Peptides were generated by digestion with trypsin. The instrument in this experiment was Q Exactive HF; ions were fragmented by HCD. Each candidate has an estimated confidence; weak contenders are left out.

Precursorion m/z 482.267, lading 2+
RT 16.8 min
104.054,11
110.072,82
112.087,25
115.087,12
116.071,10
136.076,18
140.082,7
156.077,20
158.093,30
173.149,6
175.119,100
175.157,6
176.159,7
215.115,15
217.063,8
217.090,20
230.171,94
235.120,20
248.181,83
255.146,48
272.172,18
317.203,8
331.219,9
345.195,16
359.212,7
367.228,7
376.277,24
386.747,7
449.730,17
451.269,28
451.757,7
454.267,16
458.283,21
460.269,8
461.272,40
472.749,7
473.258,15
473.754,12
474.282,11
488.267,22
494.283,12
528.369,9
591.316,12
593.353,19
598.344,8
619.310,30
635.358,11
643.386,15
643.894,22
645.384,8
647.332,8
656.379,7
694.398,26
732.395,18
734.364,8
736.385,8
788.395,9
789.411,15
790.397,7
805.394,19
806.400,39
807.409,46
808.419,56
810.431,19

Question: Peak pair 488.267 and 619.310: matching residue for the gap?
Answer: The observed gap, 131.043, agrees with the residue mass of methionine (M), 131.040.

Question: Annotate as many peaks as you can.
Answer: y1 175.12 | cleaved tag 230.17 | y1-NH3 158.09 | b4 619.31 | imm(R-NH3) 112.09 | b3 488.27 | b5 732.40 | y2-NH3 215.12 | prec-H2O(2+) 473.26 | b6 789.41 | prec-NH3(2+) 473.75 | a4 591.32 | imm(M) 104.05 | b1 317.20 | y6 647.33 | a3 460.27

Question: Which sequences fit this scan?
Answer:
- [TMT6plex]-SGNMLGR [strong, 95%]

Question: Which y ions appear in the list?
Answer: y1 and y6.